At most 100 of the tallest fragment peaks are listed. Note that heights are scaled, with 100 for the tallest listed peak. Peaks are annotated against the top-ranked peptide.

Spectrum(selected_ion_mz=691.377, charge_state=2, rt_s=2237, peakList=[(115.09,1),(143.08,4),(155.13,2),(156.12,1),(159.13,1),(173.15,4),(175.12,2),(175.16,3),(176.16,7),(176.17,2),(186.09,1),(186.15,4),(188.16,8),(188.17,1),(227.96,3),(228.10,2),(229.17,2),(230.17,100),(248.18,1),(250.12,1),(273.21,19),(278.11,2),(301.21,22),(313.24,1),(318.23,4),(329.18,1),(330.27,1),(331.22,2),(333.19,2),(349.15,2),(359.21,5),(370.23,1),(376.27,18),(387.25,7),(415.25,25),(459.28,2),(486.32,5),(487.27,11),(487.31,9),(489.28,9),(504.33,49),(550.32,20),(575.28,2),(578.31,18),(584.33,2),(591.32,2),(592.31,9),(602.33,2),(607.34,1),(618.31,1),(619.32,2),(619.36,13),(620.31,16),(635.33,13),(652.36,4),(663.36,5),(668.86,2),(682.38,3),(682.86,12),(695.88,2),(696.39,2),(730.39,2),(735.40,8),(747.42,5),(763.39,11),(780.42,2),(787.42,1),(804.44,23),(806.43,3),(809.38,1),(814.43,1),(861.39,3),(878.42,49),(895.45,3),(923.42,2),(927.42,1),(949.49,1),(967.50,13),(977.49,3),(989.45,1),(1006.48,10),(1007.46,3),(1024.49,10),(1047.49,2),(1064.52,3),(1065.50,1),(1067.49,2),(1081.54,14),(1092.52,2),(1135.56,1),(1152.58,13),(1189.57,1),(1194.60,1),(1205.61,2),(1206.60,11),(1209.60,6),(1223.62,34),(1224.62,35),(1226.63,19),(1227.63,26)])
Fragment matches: 376.27 = y1+, 504.33 = y2+, 619.36 = y3+, 747.42 = y4+, 804.44 = y5+, 967.50 = y6+, 1081.54 = y7+, 301.21 = b1+, 415.25 = b2+, 578.31 = b3+, 635.33 = b4+, 763.39 = b5+, 878.42 = b6+, 1006.48 = b7+, 486.32 = y2-H2O+, 487.31 = y2-NH3+, 602.33 = y3-NH3+, 730.39 = y4-NH3+, 787.42 = y5-NH3+, 949.49 = y6-H2O+, 1064.52 = y7-NH3+, 618.31 = b4-NH3+, 861.39 = b6-NH3+, 989.45 = b7-NH3+, 273.21 = a1+, 387.25 = a2+, 550.32 = a3+, 607.34 = a4+, 735.40 = a5+, 682.38 = p-H2O++, 682.86 = p-NH3++, 186.09 = internal GQ, 250.12 = internal NY-CO, 278.11 = internal NY, 349.15 = internal YGQ, 230.17 = cleaved tag
Interpretation: [+229.1629]-ANYGQDQK[+229.1629] - confident
Mods: a TMT 6/10/11-plex tag on the N-terminus and a TMT 6/10/11-plex tag on K8
Chemical formula: C54[13C]8H98N14[15N]2O19
Calculated monoisotopic mass: 1380.7403 Da
Matched intensity: 61%
Source protein: Ankyrin (Ank, Q24241)
Protein positions: 872-879
Precursor neutral mass: 1380.739 Da
Order not shown by the fragments: none

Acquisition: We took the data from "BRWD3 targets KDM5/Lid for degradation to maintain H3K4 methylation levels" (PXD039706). Sampled organism(s): Drosophila melanogaster. Peptides were generated by digestion with trypsin. Instrument: Orbitrap Fusion; fragmentation: HCD.